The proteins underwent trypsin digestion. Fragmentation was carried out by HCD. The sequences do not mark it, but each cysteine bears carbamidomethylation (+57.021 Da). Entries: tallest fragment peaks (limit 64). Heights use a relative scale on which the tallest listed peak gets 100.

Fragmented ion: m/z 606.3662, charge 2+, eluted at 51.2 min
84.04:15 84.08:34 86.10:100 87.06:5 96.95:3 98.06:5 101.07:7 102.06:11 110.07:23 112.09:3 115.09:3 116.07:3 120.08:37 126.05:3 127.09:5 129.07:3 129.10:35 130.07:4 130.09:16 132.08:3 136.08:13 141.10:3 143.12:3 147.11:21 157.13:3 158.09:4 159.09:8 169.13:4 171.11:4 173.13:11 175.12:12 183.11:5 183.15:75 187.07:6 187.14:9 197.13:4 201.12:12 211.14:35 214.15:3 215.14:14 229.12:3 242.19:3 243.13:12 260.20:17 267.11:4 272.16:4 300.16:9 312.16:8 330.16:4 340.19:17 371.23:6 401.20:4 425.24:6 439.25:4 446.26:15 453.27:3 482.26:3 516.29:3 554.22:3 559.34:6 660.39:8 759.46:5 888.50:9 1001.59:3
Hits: {"LPIEVTIGELK": "80%", "IPIEVTIGELK": "15%"}
Measured neutral mass: 1210.718 Da
Annotated peaks (top candidate):
m/z 86.10: L/I immonium
m/z 183.15: a2
m/z 129.10: y1-H2O
m/z 211.14: b2
m/z 84.08: K-NH3 immonium
m/z 147.11: y1
m/z 260.20: y2
m/z 340.19: PIE internal
m/z 130.09: y1-NH3
m/z 446.26: y4
m/z 84.04: E-H2O immonium
m/z 215.14: TI internal
m/z 243.13: IE internal
m/z 201.12: VT internal
m/z 173.13: VT-CO internal
m/z 102.06: E immonium
m/z 300.16: IGE internal
m/z 187.14: TI-CO internal
m/z 888.50: y8
m/z 660.39: y6
m/z 312.16: EVT-H2O internal
m/z 559.34: y5
m/z 187.07: GE internal
m/z 371.23: y3-H2O
m/z 759.46: y7
m/z 183.11: VT-H2O internal
m/z 439.25: PIEV internal
m/z 401.20: TIGE internal
m/z 197.13: TI-H2O internal
m/z 272.16: TIG internal
m/z 330.16: EVT internal
m/z 171.11: IG internal
m/z 1001.59: y9
m/z 229.12: EV internal
m/z 453.27: b4
m/z 242.19: y2-H2O
m/z 143.12: IG-CO internal